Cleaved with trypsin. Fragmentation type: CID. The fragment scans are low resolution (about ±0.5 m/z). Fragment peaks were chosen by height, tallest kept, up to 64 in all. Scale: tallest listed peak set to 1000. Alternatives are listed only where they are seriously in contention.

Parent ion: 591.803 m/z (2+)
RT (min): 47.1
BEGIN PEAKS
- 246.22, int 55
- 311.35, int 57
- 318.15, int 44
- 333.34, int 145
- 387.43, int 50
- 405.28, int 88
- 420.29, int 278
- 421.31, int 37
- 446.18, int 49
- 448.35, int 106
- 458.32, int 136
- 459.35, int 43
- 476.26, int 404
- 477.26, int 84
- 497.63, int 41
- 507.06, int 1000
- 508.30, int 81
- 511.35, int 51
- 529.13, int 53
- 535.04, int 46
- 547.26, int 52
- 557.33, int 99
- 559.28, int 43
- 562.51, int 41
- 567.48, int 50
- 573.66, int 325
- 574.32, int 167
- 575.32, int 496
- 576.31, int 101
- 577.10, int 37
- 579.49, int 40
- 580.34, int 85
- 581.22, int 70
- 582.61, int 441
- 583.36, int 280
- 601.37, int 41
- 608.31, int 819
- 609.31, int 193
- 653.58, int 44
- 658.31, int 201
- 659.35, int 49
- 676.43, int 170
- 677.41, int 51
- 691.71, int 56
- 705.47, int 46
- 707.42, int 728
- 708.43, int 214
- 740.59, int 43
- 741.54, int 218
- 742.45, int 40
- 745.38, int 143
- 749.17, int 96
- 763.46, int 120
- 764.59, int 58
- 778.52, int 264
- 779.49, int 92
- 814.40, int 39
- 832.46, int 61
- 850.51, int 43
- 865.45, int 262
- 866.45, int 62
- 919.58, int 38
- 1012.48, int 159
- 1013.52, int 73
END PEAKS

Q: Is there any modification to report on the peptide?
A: No, none to report.

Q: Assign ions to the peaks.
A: 246.22 (y2 +AR); 333.34 (y3 +S); 420.29 (y4 +S); 608.31 (y6 +TS); 707.42 (y7 +V); 778.52 (y8 +A); 865.45 (y9 +S); 1012.48 (y10 +F); 507.06 (y10^2+); 318.15 (b3 +VAF); 405.28 (b4 +S); 476.26 (b5 +A); 575.32 (b6 +V); 676.43 (b7 +T); 763.46 (b8 +S); 850.51 (b9 +S); 458.32 (b5-H2O); 557.33 (b6-H2O); 658.31 (b7-H2O); 745.38 (b8-H2O); 832.46 (b9-H2O); 919.58 (b10-H2O); 448.35 (a5); 582.61 (p-H2O^2+); 421.31 (y4 13C); 459.35 (b5-H2O 13C); 477.26 (b5 13C); 576.31 (b6 13C); 609.31 (y6 13C); 659.35 (b7-H2O 13C); 677.41 (b7 13C); 708.43 (y7 13C); 764.59 (b8 13C); 779.49 (y8 13C); 866.45 (y9 13C); 1013.52 (y10 13C)

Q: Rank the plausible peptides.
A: VAFSAVTSSSAR (probable)

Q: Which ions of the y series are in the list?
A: y2, y3, y4, y6, y7, y8, y9 and y10.

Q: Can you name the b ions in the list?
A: b3, b4, b5, b6, b7, b8 and b9.

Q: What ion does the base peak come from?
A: m/z 507.06 = y10^2+; the last 10 residues (FSAVTSSSAR), charge 2+.

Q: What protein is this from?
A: C1q domain-containing protein (A0A8W8JDE8), residues 49 to 60.